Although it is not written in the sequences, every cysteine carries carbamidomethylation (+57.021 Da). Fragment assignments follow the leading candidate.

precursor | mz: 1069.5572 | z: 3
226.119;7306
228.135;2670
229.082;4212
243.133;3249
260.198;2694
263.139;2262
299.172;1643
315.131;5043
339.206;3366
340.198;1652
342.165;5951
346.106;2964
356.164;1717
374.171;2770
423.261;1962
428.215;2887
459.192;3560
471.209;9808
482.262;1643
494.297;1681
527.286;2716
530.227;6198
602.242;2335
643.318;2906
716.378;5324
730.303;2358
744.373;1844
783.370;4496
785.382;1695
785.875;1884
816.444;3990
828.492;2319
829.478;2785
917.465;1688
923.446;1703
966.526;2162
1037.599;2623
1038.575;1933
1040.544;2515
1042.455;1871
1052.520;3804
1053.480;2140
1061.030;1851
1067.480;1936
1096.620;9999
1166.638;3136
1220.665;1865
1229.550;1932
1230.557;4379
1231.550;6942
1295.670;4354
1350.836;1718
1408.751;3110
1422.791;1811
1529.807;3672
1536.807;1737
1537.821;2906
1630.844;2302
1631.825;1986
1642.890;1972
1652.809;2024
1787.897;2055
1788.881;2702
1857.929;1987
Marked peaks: 315.131 is b3+, 428.215 is b4+, 527.286 is b5+, 816.444 is y8+, 1040.544 is y10+, 1630.844 is y15+, 1857.929 is y18+
Sequence: GEQLVVTFAAGYIAGVFCAIVSHPADTVVSK [0.60]
Precursor neutral mass: 3205.650 Da

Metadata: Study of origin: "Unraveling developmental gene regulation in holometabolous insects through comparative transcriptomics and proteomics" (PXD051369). The biological source of the sample is Bombyx mori. Recorded for this sample: material: whole animal; time: egg, freshly laid (white); stage: egg. The protein sample was treated with trypsin for digestion. The instrument was Orbitrap Exploris 480, and the fragmentation method was HCD.